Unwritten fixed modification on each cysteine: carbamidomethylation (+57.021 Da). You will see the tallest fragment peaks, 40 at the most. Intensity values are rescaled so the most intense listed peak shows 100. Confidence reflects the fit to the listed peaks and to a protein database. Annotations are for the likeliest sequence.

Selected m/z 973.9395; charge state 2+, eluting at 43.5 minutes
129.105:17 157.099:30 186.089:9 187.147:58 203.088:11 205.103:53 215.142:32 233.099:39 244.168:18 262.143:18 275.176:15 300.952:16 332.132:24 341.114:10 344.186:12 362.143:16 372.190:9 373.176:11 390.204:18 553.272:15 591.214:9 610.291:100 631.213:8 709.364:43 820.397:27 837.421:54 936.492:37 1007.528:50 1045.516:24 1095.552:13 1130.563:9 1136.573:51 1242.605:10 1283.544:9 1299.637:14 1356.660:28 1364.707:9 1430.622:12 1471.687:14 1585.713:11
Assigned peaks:
129.105  y1-H2O
157.099  internal VG
205.103  a2
233.099  b2
262.143  y2
362.143  b3
372.190  y3-H2O
373.176  y3-NH3
390.204  y3
553.272  y4
591.214  b5
610.291  y5
631.213  b6-NH3
709.364  y6
820.397  y7-NH3
837.421  y7
936.492  y8
1007.528  y9
1136.573  y10
1299.637  y11
1356.660  y12
1471.687  y13
ID: TMENDGYEAVQVGYQDK (prob. 0.99)
Modified residues: none
Molecular formula: C82H123N21O32S
Error: +14.4 ppm
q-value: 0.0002
From protein: Large ribosomal subunit protein uL3 (rplC, A0A2R7ZTX4)
Species: Carnobacterium divergens
Observed mass: 1945.864 Da
Order taken from the database: T1-M2, D16-K17

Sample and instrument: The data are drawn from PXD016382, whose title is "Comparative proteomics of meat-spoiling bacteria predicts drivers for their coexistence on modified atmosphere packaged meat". Recorded for this sample: material: bacterial cells; medium: meat simulation medium; time: exponential growth phase. Proteolytic enzyme: trypsin. These are HCD spectra acquired on Q Exactive HF-X.